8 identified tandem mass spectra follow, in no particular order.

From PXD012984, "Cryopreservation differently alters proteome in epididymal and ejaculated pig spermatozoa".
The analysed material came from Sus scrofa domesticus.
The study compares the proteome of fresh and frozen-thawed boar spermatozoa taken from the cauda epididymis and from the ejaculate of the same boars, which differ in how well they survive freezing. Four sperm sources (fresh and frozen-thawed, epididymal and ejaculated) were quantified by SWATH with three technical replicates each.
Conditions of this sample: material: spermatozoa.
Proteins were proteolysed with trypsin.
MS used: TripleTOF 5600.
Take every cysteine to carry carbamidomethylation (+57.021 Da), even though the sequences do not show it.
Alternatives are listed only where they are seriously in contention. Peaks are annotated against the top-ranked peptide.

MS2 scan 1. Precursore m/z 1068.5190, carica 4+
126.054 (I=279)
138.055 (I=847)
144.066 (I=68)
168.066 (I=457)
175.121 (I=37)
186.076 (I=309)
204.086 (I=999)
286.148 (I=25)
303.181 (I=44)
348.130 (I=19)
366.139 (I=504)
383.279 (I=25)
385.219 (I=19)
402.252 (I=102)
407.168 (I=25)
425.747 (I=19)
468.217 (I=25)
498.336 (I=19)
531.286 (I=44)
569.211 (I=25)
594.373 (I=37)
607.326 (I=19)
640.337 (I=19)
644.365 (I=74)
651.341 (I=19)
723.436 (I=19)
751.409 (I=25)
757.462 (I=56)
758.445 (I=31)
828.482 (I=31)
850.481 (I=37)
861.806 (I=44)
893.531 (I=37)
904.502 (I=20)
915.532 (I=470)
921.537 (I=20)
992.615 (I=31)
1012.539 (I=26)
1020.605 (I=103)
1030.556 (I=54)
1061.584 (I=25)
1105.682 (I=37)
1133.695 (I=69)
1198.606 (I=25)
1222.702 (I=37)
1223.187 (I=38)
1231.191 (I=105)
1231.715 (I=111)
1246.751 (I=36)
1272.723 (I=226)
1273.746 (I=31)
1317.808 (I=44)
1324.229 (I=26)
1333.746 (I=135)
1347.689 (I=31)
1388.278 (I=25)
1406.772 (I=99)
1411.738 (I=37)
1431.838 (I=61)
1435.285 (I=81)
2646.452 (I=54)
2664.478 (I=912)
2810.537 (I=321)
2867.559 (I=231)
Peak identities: 175.121 is y1 +R; 303.181 is y2 +Q; 402.252 is y3 +V; 531.286 is y4 +E; 644.365 is y5 +L; 757.462 is y6 +I; 828.482 is y7 +A; 915.532 is y8 +S; 1030.556 is y9 +D; 383.279 is b3 +LLR; 594.373 is b5 +PN; 850.481 is b7 +QQ; 425.747 is b7²⁺; 921.537 is b8 +A; 1020.605 is b9 +V; 1133.695 is b10 +I; 1246.751 is b11 +L; 1317.808 is b12 +A; 1431.838 is b13 +N; 286.148 is y2-NH3; 385.219 is y3-NH3; 1012.539 is y9-H2O; 1198.606 is y11-NH3; 904.502 is b8-NH3; 893.531 is a8; 1105.682 is a10; 138.055 is HexNAc fragment; 144.066 is HexNAc fragment; 168.066 is HexNAc-2H2O; 186.076 is HexNAc-H2O; 204.086 is HexNAc; 366.139 is HexHexNAc; 1231.191 is Y0²⁺; 2664.478 is Y1; 2810.537 is Y1+Fuc; 2867.559 is Y2
Candidate: LLRPNQQAVILAN[Glycan:HexNAc5Hex4Fuc1]DSAILEVQR - good, 90%
Precursor error: -0.1 ppm
Bonds covered: 17 of 21
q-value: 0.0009
Observed mass: 4270.047 Da

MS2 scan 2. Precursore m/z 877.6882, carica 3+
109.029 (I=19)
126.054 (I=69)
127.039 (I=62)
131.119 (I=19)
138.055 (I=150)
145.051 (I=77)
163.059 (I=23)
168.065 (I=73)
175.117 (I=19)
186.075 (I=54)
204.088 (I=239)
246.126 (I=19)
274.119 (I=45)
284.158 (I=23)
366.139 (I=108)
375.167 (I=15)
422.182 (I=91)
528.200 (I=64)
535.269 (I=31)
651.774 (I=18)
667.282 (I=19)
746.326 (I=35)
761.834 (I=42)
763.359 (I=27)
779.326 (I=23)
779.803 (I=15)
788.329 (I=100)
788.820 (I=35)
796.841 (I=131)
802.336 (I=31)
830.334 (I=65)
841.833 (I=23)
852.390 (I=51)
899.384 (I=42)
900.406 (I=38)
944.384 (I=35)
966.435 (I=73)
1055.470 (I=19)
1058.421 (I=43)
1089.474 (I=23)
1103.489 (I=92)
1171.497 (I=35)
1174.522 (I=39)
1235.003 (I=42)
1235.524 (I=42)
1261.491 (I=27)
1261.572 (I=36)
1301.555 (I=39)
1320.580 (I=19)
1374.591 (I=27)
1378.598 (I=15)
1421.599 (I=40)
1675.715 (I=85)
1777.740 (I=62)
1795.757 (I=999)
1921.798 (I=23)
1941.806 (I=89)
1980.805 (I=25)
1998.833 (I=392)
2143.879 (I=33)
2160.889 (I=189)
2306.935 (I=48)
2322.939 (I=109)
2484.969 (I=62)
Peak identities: 175.117 is y1 +R; 422.182 is y3 +SC; 535.269 is y4 +I; 763.359 is y6 +NN; 900.406 is y7 +H; 274.119 is b2 +LC; 375.167 is b3 +T; 830.334 is b7; 944.384 is b8 +N; 1058.421 is b9 +N; 1171.497 is b10 +I; 746.326 is y6-NH3; 1301.555 is y11-H2O; 651.774 is y11-NH3²⁺; 246.126 is a2; 802.336 is a7; 138.055 is HexNAc fragment; 168.065 is HexNAc-2H2O; 186.075 is HexNAc-H2O; 204.088 is HexNAc; 366.139 is HexHexNAc; 528.200 is Hex2HexNAc; 796.841 is Y0²⁺; 1795.757 is Y1; 1941.806 is Y1+Fuc; 1998.833 is Y2; 2160.889 is Y3; 2322.939 is Y4; 2484.969 is Y5
Candidate: LCTCSAHNN[Glycan:HexNAc2Hex3Fuc1]ISCR - good, 90%
Precursor error: +0.9 ppm
Bonds covered: 8 of 12
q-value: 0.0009
Observed mass: 2630.043 Da

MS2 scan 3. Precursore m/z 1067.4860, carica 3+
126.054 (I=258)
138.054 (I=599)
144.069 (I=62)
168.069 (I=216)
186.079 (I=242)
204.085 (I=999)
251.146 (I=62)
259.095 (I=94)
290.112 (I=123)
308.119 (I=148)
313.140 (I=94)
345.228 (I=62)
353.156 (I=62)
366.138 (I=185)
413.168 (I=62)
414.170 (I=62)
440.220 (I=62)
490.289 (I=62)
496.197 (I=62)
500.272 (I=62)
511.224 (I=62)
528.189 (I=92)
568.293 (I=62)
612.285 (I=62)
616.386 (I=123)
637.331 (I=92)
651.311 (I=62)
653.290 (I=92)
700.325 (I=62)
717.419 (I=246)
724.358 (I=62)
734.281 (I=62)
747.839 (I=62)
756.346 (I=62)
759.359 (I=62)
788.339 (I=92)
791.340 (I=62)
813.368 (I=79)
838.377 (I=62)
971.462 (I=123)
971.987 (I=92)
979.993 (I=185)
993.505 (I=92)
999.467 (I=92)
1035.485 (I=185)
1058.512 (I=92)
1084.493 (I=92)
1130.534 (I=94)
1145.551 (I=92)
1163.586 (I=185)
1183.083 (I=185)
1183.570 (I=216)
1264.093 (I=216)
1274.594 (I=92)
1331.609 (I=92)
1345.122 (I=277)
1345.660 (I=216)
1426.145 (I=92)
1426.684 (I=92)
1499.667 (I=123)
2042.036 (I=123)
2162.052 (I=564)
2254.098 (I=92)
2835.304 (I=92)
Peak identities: 345.228 is y3 +GIR; 616.386 is y6 +GIT; 717.419 is y7 +T; 308.119 is b3 +GSY; 756.346 is b7; 999.467 is b9 +KD; 1058.512 is y10-NH3; 637.331 is y12-NH3²⁺; 290.112 is b3-H2O; 651.311 is b6-H2O; 138.054 is HexNAc fragment; 186.079 is HexNAc-H2O; 204.085 is HexNAc; 366.138 is HexHexNAc; 528.189 is Hex2HexNAc; 979.993 is Y0²⁺; 1183.083 is Y2²⁺; 1264.093 is Y3²⁺; 1345.122 is Y4²⁺; 1426.145 is Y5²⁺; 2162.052 is Y1
Candidate: GSYFITSKDNETGITGIR with an N-glycan of about 1241 Da, composition not settled - good, 90%
Observed mass: 3199.436 Da

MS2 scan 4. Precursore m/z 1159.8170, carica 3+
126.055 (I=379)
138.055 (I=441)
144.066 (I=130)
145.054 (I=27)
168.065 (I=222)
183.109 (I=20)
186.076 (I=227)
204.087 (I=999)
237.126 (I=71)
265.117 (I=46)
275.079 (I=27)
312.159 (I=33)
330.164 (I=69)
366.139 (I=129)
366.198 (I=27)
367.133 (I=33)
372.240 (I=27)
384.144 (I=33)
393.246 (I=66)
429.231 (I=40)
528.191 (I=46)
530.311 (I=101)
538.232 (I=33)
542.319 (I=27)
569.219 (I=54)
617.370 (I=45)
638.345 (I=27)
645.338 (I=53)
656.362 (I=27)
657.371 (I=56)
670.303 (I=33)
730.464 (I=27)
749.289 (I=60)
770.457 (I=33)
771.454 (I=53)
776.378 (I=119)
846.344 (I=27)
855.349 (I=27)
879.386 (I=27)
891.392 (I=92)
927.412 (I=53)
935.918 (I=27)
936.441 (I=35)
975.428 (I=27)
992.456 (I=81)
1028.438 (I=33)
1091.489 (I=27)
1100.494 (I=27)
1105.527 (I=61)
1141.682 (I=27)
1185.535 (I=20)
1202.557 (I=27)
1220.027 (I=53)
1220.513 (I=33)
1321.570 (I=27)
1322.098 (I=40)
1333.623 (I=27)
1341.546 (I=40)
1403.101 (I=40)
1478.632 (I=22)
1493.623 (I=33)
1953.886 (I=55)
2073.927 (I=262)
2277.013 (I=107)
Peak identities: 393.246 is y3 +FVK; 530.311 is y4 +H; 645.338 is y5 +D; 776.378 is y6 +M; 891.392 is y7 +D; 992.456 is y8 +T; 1105.527 is y9 +L; 1333.623 is y11 +NN; 1493.623 is y12 +C; 265.117 is b2 +TY; 538.232 is b4 +LC; 879.386 is b7 +NNL; 1341.546 is b11; 1478.632 is b12 +H; 975.428 is y8-NH3; 1202.557 is y10-NH3; 749.289 is b6-NH3; 237.126 is a2; 138.055 is HexNAc fragment; 144.066 is HexNAc fragment; 168.065 is HexNAc-2H2O; 186.076 is HexNAc-H2O; 204.087 is HexNAc; 366.139 is HexHexNAc; 528.191 is Hex2HexNAc; 935.918 is Y0²⁺; 1220.027 is Y3²⁺; 2073.927 is Y1; 2277.013 is Y2; 275.079 is int CN; 330.164 is int LTD
Candidate: TYLCNNLTDMDHFVK with an N-glycan of about 1607 Da, composition not settled - good, 90%
Observed mass: 3476.429 Da

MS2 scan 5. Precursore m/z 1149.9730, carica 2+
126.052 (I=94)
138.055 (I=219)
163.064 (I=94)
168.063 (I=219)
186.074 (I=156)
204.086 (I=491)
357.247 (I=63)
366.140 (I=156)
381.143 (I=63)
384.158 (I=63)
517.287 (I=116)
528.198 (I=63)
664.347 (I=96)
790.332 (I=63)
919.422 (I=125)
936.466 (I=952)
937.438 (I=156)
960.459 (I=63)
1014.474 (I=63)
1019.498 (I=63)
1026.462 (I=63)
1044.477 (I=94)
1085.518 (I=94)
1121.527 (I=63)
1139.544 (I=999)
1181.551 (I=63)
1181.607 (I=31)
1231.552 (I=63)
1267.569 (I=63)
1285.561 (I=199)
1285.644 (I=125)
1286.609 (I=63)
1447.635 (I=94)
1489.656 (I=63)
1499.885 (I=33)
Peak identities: 357.247 is y3 +PLK; 517.287 is y4 +C; 664.347 is y5 +F; 138.055 is HexNAc fragment; 168.063 is HexNAc-2H2O; 186.074 is HexNAc-H2O; 204.086 is HexNAc; 366.140 is HexHexNAc; 528.198 is Hex2HexNAc; 936.466 is Y0; 1139.544 is Y1
Candidate: NGTFCPLK with an N-glycan of about 1362 Da, composition not settled - good, 90%
Observed mass: 2297.931 Da

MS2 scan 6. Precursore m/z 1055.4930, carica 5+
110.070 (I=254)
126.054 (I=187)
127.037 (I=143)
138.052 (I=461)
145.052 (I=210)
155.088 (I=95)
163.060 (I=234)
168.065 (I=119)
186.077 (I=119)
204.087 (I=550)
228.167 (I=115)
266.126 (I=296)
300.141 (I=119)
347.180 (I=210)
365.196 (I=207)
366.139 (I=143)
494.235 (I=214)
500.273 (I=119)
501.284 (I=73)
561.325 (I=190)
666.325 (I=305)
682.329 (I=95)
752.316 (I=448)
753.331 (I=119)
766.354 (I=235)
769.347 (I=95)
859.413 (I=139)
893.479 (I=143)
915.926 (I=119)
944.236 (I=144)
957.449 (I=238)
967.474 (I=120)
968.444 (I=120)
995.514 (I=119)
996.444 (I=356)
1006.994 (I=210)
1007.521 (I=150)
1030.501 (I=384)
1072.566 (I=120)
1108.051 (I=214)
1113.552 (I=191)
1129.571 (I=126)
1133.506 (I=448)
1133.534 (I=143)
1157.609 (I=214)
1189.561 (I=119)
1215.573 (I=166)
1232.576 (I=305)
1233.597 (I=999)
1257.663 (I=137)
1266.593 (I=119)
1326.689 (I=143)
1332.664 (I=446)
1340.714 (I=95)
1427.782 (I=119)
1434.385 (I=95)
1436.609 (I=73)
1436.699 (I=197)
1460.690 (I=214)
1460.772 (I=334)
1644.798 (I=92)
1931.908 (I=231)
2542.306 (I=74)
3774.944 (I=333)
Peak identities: 561.325 is y5; 1030.501 is y9; 1129.571 is y10 +V; 1257.663 is y11 +K; 1427.782 is y13 +AV; 266.126 is b2 +HQ; 365.196 is b3 +V; 494.235 is b4 +E; 752.316 is b6 +EE; 996.444 is b8 +PF; 1133.506 is b9 +H; 1232.576 is b10 +V; 666.325 is b11²⁺ +V; 1460.690 is b12 +E; 766.354 is b13²⁺ +A; 1644.798 is b14 +L; 915.926 is b16²⁺ +AD; 1931.908 is b17 +T; 1108.051 is b20²⁺ +VLA; 1157.609 is b21²⁺ +V; 347.180 is b3-H2O; 957.449 is b17-H2O²⁺; 1006.994 is b18-H2O²⁺; 968.444 is a8; 138.052 is HexNAc fragment; 168.065 is HexNAc-2H2O; 186.077 is HexNAc-H2O; 204.087 is HexNAc; 366.139 is HexHexNAc; 893.479 is Y0⁴⁺; 944.236 is Y1⁴⁺; 1434.385 is Y4³⁺; 110.070 is imm(H)
Candidate: HQVEEEPFHVVEALADTVLAVKVPEN[Glycan:HexNAc2Hex8]ETTALR - good, 90%
Precursor error: +2.0 ppm
Bonds covered: 19 of 31
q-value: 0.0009
Observed mass: 5272.429 Da

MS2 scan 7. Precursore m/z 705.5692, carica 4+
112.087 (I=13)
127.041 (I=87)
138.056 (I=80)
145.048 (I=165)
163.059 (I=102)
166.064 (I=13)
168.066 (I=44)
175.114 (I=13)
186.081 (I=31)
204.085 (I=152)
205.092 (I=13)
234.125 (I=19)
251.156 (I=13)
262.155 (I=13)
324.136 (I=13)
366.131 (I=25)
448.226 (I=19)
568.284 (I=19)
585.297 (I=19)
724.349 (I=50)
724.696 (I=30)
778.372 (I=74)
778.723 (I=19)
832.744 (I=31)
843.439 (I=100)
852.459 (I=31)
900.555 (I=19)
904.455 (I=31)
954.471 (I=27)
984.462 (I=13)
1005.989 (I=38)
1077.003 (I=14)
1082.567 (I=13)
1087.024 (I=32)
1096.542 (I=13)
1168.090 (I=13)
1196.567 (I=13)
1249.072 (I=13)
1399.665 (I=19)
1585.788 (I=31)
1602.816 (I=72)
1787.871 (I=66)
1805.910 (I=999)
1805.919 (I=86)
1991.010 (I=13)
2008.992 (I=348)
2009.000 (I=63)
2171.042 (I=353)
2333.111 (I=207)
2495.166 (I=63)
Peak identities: 262.155 is y2 +SR; 448.226 is y3 +W; 585.297 is y4 +H; 852.459 is y7 +GPL; 1196.567 is y10 +NET; 138.056 is HexNAc fragment; 168.066 is HexNAc-2H2O; 204.085 is HexNAc; 724.349 is Y3³⁺; 778.372 is Y4³⁺; 1602.816 is Y0; 1805.910 is Y1; 2008.992 is Y2; 2171.042 is Y3; 2333.111 is Y4; 2495.166 is Y5
Candidate: IHRN[Glycan:HexNAc2Hex5]ETGPLHWSR - good, 90%
Precursor error: +2.6 ppm
Bonds covered: 5 of 12
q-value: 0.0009
Observed mass: 2818.248 Da

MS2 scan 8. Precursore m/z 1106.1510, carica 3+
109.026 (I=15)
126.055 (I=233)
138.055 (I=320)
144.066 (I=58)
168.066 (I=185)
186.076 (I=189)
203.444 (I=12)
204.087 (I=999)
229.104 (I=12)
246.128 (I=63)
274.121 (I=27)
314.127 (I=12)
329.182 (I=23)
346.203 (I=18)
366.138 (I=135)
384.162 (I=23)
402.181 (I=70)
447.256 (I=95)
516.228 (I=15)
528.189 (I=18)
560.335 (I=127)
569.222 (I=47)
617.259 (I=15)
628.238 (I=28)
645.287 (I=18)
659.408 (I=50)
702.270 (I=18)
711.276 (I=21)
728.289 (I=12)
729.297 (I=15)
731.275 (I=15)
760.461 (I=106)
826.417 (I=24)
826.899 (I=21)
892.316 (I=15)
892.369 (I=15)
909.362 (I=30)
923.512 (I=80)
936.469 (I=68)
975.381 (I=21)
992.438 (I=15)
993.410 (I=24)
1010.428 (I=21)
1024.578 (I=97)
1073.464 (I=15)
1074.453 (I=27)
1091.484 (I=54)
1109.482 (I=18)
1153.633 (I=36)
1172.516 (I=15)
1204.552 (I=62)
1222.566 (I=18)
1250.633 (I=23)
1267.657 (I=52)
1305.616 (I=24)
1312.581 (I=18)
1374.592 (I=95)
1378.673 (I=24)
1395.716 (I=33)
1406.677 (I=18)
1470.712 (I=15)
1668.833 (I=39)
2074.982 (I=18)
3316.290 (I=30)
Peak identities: 346.203 is y3 +QAK; 447.256 is y4 +T; 560.335 is y5 +L; 659.408 is y6 +V; 760.461 is y7 +T; 923.512 is y8 +Y; 1024.578 is y9 +T; 1153.633 is y10 +E; 1267.657 is y11 +N; 1395.716 is y12 +Q; 274.121 is b2 +CL; 402.181 is b3 +Q; 516.228 is b4 +N; 909.362 is b7 +ETY; 1010.428 is b8 +T; 1109.482 is b9 +V; 1222.566 is b10 +L; 329.182 is y3-NH3; 1250.633 is y11-NH3; 1378.673 is y12-NH3; 628.238 is b5-NH3; 728.289 is b6-H2O; 729.297 is b6-NH3; 993.410 is b8-NH3; 1091.484 is b9-H2O; 1204.552 is b10-H2O; 1305.616 is b11-H2O; 246.128 is a2; 138.055 is HexNAc fragment; 144.066 is HexNAc fragment; 168.066 is HexNAc-2H2O; 186.076 is HexNAc-H2O; 204.087 is HexNAc; 366.138 is HexHexNAc; 528.189 is Hex2HexNAc; 936.469 is Y1²⁺; 1668.833 is Y0; 2074.982 is Y2
Candidate: CLQNETYTVLTQAK carrying about 1648 Da of N-glycan of unsettled composition - good, 90%
Observed mass: 3315.431 Da